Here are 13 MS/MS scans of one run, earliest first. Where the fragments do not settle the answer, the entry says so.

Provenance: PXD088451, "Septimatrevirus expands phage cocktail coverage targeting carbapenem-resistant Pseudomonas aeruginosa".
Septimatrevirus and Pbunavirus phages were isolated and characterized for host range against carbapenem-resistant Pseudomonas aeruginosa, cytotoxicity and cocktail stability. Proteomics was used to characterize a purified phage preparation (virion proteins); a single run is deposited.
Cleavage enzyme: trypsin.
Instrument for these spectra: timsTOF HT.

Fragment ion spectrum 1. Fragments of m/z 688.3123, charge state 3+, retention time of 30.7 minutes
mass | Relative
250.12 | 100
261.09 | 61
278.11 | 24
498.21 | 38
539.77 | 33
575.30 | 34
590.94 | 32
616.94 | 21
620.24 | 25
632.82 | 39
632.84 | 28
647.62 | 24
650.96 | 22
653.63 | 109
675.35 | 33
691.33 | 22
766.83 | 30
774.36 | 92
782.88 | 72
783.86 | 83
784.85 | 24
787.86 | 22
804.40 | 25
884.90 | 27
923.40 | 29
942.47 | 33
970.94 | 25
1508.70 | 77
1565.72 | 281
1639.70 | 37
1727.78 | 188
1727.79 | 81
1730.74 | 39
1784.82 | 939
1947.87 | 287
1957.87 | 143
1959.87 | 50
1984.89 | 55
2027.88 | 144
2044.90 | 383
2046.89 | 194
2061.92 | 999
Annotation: 575.30 [y5]; 942.47 [y8]; 632.82 [y11 2+]; 1508.70 [y13]; 1565.72 [y14]; 278.11 [b2]; 498.21 [b4]; 923.40 [b16 2+]; 774.36 [y14-H2O 2+]; 884.90 [y16-NH3 2+]; 261.09 [b2-NH3]; 250.12 [a2]
Best candidate: NYGYGEDGKHHETN(deam)LEAK
Conf.: favoured, 80%
Not ruled out: something else - outside chance, 20%

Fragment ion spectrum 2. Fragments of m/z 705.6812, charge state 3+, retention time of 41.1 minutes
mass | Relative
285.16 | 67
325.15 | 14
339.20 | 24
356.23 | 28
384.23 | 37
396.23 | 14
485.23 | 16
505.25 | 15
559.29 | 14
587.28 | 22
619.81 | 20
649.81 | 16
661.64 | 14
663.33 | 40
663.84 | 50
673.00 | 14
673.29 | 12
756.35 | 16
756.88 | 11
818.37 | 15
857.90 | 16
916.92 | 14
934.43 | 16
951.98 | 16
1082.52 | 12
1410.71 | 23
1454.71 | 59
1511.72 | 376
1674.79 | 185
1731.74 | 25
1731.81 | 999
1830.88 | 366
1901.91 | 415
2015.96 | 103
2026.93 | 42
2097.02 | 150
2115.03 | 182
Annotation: 1082.52 [y11]; 619.81 [y12 2+]; 663.33 [y13 2+]; 1454.71 [y14]; 1674.79 [y16]; 1731.81 [y17]; 1830.88 [y18]; 1901.91 [y19]; 2015.96 [y20]; 285.16 [b3]; 384.23 [b4]; 1511.72 [b15]; 857.90 [y17-NH3 2+]; 587.28 [b6-NH3]; 2115.03 [p]; 663.84 [y13 2+ M+1]
Best candidate: VNAVGYGESRPVAD(-h2o)NATAEGR
Conf.: outside chance, 35%
Not ruled out: VNAVGYGESRPVADNAT(-h2o)AEGR - outside chance, 35%; VNAVGYGESRPVADNATAE(-h2o)GR - outside chance, 15%; something else - outside chance, 15%
Too few site-determining ions to place the modification firmly.

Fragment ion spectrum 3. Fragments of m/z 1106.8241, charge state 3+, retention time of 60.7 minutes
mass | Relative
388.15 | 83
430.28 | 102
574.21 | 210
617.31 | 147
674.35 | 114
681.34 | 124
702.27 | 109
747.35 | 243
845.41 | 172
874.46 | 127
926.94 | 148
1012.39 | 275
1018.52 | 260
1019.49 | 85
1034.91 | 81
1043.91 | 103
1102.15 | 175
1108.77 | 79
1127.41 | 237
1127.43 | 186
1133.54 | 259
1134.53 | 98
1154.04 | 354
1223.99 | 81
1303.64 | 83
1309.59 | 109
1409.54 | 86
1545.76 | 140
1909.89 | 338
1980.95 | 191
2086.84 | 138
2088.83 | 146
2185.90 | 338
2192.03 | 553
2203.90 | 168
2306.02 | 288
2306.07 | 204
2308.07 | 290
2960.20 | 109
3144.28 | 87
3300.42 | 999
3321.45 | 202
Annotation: 430.28 [y4]; 674.35 [y6]; 874.46 [y8]; 1018.52 [y10]; 1133.54 [y11]; 1303.64 [y13]; 845.41 [y18 2+]; 926.94 [y19 2+]; 1909.89 [y20]; 1980.95 [y21]; 2192.03 [y23]; 1154.04 [y24 2+]; 388.15 [b5]; 574.21 [b7]; 702.27 [b9]; 1012.39 [b13]; 1127.43 [b14]; 1409.54 [b17]; 2086.84 [b25]; 2185.90 [b26]; 2960.20 [b34]; 3144.28 [b36]
Best candidate: GGDASGEGAN(-nh3)GGVDPNAGYGANSGAVDGSLSDEAALR
Conf.: favoured, 70%
Not ruled out: something else - outside chance, 30%

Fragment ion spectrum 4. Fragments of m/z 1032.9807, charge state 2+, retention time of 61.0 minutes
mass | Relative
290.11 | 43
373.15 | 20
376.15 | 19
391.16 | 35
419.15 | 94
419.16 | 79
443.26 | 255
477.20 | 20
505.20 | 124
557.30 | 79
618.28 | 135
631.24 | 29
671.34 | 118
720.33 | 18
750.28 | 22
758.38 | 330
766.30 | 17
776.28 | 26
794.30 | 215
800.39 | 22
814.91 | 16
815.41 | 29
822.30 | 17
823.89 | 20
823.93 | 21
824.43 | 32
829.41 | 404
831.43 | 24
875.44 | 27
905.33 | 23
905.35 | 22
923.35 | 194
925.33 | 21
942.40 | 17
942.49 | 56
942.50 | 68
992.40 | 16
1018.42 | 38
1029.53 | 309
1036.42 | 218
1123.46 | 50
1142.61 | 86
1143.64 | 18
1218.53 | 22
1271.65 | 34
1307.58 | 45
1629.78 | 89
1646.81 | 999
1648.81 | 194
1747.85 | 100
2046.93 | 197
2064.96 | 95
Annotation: 443.26 [y4]; 557.30 [y5]; 671.34 [y6]; 758.38 [y7]; 829.41 [y8]; 942.50 [y9]; 1029.53 [y10]; 1142.61 [y11]; 1271.65 [y12]; 1646.81 [y15]; 823.89 [y15 2+]; 1747.85 [y16]; 419.15 [b4]; 631.24 [b6]; 794.30 [b7]; 923.35 [b8]; 1036.42 [b9]; 1123.46 [b10]; 1307.58 [b12]; 1629.78 [y15-NH3]; 814.91 [y15-H2O 2+]; 815.41 [y15-NH3 2+]; 776.28 [b7-H2O]; 905.33 [b8-H2O]; 1018.42 [b9-H2O]; 1218.53 [b11-H2O]; 290.11 [a3]; 391.16 [a4]; 766.30 [a7]; 2064.96 [p]; 376.15 [int. PDY]; 477.20 [int. YTPD]; 618.28 [int. PDYEI]
Best candidate: D(-h2o)GYTPDYEISLASNNPQAK
Conf.: favoured, 80%
Not ruled out: DGYT(-h2o)PDYEISLASNNPQAK - outside chance, 5%; something else - outside chance, 15%
Too few site-determining ions to place the modification firmly.

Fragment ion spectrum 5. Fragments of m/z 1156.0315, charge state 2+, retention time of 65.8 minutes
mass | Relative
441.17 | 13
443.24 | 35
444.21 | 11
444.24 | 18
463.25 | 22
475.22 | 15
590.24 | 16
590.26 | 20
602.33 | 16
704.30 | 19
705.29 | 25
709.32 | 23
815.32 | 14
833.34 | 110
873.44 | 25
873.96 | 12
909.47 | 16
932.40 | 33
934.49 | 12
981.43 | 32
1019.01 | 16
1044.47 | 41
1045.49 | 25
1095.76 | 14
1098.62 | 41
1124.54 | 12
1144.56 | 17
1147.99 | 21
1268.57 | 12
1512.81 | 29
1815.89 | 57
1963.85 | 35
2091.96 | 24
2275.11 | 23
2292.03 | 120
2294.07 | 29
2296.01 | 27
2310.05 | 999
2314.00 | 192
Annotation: 475.22 [y4]; 590.26 [y5]; 704.30 [y6]; 833.34 [y7]; 932.40 [y8]; 1045.49 [y9]; 1144.56 [y10]; 981.43 [y18 2+]; 463.25 [b4]; 709.32 [b6]; 815.32 [y7-H2O]
Best candidate: SYVLMDGESGQVLVENN(deam)GDQR
Conf.: probable, 85%
Not ruled out: something else - outside chance, 15%
Chemical formula: C95H151N27O38S
Share of listed intensity explained: 15%

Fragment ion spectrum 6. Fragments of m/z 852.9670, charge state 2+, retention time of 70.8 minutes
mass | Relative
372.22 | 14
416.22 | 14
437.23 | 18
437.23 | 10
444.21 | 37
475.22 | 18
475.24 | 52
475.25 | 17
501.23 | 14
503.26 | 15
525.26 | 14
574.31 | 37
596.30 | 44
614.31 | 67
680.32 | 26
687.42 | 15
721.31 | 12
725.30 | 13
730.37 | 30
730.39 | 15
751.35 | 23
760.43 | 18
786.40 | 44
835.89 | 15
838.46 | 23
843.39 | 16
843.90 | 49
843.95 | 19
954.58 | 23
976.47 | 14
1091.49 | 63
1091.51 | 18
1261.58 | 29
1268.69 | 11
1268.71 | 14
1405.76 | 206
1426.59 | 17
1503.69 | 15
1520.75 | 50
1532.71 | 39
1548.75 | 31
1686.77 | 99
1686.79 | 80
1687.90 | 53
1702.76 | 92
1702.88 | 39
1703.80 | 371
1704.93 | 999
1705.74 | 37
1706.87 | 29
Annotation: 687.42 [y6]; 954.58 [y9]; 1268.69 [y12]; 1405.76 [y13]; 437.23 [b3]; 680.32 [b5]; 751.35 [b6]; 444.21 [b8-H2O 2+]; 843.95 [p-H2O 2+]; 1704.93 [p]
Best candidate: WLHN(deam)QAPGITGLIQR
Conf.: uncertain, 45%
Not ruled out: WLHNQ(deam)APGITGLIQR - outside chance, 10%; something else - uncertain, 45%
Too few site-determining ions to place the modification firmly.

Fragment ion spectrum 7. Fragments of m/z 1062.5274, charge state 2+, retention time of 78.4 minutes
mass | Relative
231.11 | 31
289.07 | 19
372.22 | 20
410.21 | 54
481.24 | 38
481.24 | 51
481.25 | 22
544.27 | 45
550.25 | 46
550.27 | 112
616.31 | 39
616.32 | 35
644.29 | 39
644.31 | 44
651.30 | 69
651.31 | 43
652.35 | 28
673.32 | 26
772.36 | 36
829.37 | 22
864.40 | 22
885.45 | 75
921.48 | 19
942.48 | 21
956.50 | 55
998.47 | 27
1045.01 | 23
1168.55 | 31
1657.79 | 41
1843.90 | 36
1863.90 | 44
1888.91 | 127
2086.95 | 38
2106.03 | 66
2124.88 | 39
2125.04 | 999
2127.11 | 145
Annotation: 550.27 [y4]; 651.31 [y5]; 1168.55 [y10]; 410.21 [b4]; 481.24 [b5]; 644.31 [b6]; 772.36 [b7]; 885.45 [b8]; 956.50 [b9]
Best candidate: LN(-nh3)AQAYQLATTTDVTPYDR
Conf.: outside chance, 25%
Not ruled out: LNAQ(-nh3)AYQLATTTDVTPYDR - outside chance, 10%; something else - favoured, 65%
Too few site-determining ions to place the modification firmly.

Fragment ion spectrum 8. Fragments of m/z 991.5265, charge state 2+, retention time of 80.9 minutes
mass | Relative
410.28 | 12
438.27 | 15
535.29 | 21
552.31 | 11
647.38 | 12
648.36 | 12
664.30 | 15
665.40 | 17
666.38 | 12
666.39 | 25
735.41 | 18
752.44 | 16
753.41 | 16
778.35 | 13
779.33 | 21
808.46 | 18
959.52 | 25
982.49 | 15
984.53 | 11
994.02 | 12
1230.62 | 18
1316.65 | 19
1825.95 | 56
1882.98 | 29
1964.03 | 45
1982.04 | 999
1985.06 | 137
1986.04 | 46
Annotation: 664.30 [y5]; 779.33 [y6]; 1230.62 [y10]; 1825.95 [y16]; 1882.98 [y17]; 438.27 [b5]; 552.31 [b6]; 665.40 [b7]; 752.44 [b8]; 535.29 [b6-NH3]; 647.38 [b7-H2O]; 648.36 [b7-NH3]; 735.41 [b8-NH3]; 959.52 [b10-H2O]; 410.28 [a5]; 1982.04 [p]
Best candidate: VGPALNLSPQLIN(deam)LM(ox)NDR
Conf.: uncertain, 55%
Not ruled out: VGPALNLSPQ(deam)LINLM(ox)NDR - outside chance, 20%; VGPALNLSPQLINLM(ox)N(deam)DR - outside chance, 5%; something else - outside chance, 20%
Too few site-determining ions to place the modification firmly.

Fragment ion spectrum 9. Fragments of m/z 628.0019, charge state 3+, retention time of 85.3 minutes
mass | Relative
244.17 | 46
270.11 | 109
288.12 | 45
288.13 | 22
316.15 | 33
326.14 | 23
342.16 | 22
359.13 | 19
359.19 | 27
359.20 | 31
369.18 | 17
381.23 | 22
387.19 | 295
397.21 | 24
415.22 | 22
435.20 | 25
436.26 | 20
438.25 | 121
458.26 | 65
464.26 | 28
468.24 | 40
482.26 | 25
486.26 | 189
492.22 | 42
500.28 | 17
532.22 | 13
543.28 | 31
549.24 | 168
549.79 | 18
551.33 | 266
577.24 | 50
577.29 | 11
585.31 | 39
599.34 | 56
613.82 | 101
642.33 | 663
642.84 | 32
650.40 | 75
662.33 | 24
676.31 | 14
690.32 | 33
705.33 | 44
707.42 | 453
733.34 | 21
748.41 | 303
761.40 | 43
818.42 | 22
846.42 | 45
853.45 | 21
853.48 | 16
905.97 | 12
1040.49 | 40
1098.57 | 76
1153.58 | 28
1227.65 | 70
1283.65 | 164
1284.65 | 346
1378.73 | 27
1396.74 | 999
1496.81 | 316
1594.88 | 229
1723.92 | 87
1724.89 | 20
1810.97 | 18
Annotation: 244.17 [y2]; 381.23 [y3]; 438.25 [y4]; 551.33 [y5]; 650.40 [y6]; 707.42 [y7]; 1098.57 [y10]; 549.79 [y10 2+]; 585.31 [y11 2+]; 613.82 [y12 2+]; 1283.65 [y13]; 642.33 [y13 2+]; 1396.74 [y14]; 748.41 [y15 2+]; 1594.88 [y16]; 1723.92 [y17]; 1810.97 [y18]; 905.97 [y18 2+]; 288.12 [b3]; 387.19 [b4]; 486.26 [b5]; 599.34 [b6]; 853.45 [y17-H2O 2+]; 270.11 [b3-H2O]; 369.18 [b4-H2O]; 468.24 [b5-H2O]; 359.19 [a4]; 458.26 [a5]; 316.15 [int. SEV]; 415.22 [int. SEVV]
Best candidate: ASEVVIGGAN(-nh3)FFGVLGHPK
Conf.: favoured, 70%
Not ruled out: something else - outside chance, 30%

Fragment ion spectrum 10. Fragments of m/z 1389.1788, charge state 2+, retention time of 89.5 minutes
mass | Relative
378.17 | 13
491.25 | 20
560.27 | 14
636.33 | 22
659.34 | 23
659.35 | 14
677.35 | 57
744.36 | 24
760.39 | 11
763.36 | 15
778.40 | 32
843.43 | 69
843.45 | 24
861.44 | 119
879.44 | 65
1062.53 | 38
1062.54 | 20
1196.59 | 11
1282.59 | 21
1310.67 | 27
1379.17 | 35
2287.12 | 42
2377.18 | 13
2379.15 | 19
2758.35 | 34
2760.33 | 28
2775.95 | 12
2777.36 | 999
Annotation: 636.33 [y5]; 1282.59 [y10]; 2287.12 [y20]; 491.25 [b4]; 677.35 [b6]; 778.40 [b7]; 879.44 [b8]; 1196.59 [b11]; 1062.53 [y8-H2O]; 560.27 [b5-H2O]; 659.34 [b6-H2O]; 760.39 [b7-H2O]; 861.44 [b8-H2O]; 2777.36 [p]
Best candidate: VDYLSVTTPYGISVSDW(ox)IEQTYPK
Conf.: outside chance, 30%
Not ruled out: something else - favoured, 70%

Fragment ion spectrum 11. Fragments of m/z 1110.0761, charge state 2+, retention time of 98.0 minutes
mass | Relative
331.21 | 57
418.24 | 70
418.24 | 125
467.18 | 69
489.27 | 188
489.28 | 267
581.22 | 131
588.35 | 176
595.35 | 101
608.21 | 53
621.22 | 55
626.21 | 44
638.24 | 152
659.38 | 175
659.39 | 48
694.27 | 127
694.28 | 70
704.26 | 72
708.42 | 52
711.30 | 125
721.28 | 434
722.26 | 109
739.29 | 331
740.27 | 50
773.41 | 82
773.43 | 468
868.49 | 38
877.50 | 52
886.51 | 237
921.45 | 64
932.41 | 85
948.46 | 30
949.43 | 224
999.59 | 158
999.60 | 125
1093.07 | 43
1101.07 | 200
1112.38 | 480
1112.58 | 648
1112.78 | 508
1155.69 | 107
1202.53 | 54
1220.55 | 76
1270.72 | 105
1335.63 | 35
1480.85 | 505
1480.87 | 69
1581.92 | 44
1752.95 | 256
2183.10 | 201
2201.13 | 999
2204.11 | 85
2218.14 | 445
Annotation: 331.21 [y3]; 418.24 [y4]; 489.28 [y5]; 588.35 [y6]; 659.38 [y7]; 773.43 [y8]; 886.51 [y9]; 999.59 [y10]; 1155.69 [y12]; 1270.72 [y13]; 1480.85 [y15]; 1581.92 [y16]; 1752.95 [y18]; 467.18 [b4]; 581.22 [b5]; 638.24 [b6]; 739.29 [b7]; 949.43 [b9]; 1220.55 [b12]; 868.49 [y9-H2O]; 621.22 [b6-NH3]; 721.28 [b7-H2O]; 722.26 [b7-NH3]; 932.41 [b9-NH3]; 1202.53 [b12-H2O]; 711.30 [a7]; 1101.07 [p-H2O 2+]; 595.35 [int. PIDGVL]
Best candidate: ITC(triox)TNGTPIDGVLINAVASVGR
Conf.: probable, 85%
Not ruled out: something else - outside chance, 15%
Chemical formula: C92H159N27O34S
Share of listed intensity explained: 51%

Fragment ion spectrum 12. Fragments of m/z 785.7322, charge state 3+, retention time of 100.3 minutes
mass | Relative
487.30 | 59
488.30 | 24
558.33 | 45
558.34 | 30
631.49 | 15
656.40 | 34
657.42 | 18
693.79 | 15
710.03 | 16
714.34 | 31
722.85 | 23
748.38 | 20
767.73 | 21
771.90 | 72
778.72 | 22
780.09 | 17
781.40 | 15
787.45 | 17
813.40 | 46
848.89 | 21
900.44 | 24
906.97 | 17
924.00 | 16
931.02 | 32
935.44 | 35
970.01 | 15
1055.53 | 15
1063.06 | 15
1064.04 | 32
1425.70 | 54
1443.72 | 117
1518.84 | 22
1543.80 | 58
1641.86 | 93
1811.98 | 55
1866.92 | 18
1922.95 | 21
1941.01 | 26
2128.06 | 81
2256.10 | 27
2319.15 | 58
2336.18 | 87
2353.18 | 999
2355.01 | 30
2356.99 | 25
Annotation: 487.30 [y5]; 558.33 [y6]; 1443.72 [y15]; 771.90 [y16 2+]; 1641.86 [y17]; 1811.98 [y19]; 1941.01 [y20]; 1064.04 [y22 2+]; 2256.10 [y23]; 714.34 [b7]; 813.40 [b8]; 1425.70 [y15-H2O]; 1055.53 [y22-NH3 2+]
Best candidate: VEGEEGLVVGASLSAFEVAGAIAR and an aluminium ion in place of three protons (+23.958 Da), position not fixed by the fragments
Conf.: uncertain, 40%
Not ruled out: something else - uncertain, 60%

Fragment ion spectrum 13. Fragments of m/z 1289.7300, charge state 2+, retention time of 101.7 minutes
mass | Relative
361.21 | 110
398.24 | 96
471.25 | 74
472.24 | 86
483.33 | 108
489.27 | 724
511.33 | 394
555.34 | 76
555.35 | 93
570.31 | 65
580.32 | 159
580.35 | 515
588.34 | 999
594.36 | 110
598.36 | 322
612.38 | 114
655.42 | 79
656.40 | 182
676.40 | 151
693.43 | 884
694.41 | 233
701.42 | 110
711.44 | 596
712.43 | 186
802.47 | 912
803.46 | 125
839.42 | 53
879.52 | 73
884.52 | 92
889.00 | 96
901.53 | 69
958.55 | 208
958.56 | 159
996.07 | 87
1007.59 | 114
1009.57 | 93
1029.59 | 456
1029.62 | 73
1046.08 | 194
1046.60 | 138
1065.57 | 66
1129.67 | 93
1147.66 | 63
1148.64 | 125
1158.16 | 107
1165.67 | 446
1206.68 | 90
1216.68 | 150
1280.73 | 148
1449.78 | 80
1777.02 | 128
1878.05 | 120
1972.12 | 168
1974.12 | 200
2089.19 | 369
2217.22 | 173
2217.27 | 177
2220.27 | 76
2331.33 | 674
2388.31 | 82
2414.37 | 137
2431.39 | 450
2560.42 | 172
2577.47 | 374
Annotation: 361.21 [y3]; 489.27 [y4]; 588.34 [y5]; 701.42 [y6]; 802.47 [y7]; 901.53 [y8]; 958.56 [y9]; 1029.59 [y10]; 398.24 [b4]; 511.33 [b5]; 598.36 [b6]; 711.44 [b7]; 879.52 [b9]; 1007.59 [b10]; 1165.67 [b12]; 1777.02 [b19]; 1878.05 [b20]; 2331.33 [b24]; 471.25 [y4-H2O]; 472.24 [y4-NH3]; 884.52 [y8-NH3]; 580.35 [b6-H2O]; 693.43 [b7-H2O]; 694.41 [b7-NH3]; 1147.66 [b12-H2O]; 1148.64 [b12-NH3]; 1974.12 [b21-NH3]; 2414.37 [b25-H2O]; 483.33 [a5]; 1280.73 [p-H2O 2+]
Best candidate: IVNAISLPAQSAGN(deam)LVAGVTIVQLTQ
Conf.: probable, 90%
Not ruled out: none
Chemical formula: C114H196N30O37
Share of listed intensity explained: 65%